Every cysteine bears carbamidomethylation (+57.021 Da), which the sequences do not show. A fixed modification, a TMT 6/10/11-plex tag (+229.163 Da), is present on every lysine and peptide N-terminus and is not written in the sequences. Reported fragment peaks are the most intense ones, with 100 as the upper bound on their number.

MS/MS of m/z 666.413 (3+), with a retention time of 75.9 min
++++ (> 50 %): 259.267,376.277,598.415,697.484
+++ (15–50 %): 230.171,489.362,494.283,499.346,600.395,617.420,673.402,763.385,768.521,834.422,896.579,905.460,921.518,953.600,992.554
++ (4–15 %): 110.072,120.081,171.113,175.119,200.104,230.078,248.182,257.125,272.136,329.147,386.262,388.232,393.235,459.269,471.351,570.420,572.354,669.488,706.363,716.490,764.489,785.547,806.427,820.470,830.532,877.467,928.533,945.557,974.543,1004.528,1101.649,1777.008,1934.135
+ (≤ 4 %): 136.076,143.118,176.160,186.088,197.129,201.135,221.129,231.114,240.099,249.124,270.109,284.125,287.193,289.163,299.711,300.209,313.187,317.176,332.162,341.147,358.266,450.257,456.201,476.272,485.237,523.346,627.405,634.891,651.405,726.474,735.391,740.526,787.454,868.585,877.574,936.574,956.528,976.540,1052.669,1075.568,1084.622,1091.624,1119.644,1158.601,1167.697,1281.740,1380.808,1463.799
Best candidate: GVLVVAQGVDNVQIK, probability 0.99
Formula: C84[13C]8H159N21[15N]2O25
Theoretical neutral mass: 1996.2087 Da
Cleavages seen: 14 of 14
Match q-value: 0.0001
Source protein: Stage III sporulation protein AG (spoIIIAG, P49784)
Location: 186-200
Taxon: Bacillus subtilis
Measured neutral mass: 1996.217 Da
Order not fixed by the main ion series: none
Fragment matches: y1 = 376.28; y2 = 489.36; y3 = 617.42; y4 = 716.49; y5 = 830.53; y6 = 945.56; y8 = 1101.65; b1 = 287.19; b2 = 386.26; b3 = 499.35; b4 = 598.42; b5 = 697.48; b6 = 768.52; b7 = 896.58; b8 = 953.60; b9 = 1052.67; b10 = 1167.70; b11 = 1281.74; b12 = 1380.81; y3-17 = 600.40; y6-17 = 928.53; y8-17 = 1084.62; b8-17 = 936.57; a2 = 358.27; a3 = 471.35; a4 = 570.42; a5 = 669.49; a6 = 740.53; a7 = 868.59; int VA-28 = 143.12; int VA = 171.11; int QG = 186.09; int AQ = 200.10; int DN = 230.08; int AQG = 257.13; int VDN = 329.15; tag ion = 230.17

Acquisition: organism=Bacillus subtilis PY79. Cleavage enzyme: trypsin. The mass spectrometer was Orbitrap Fusion.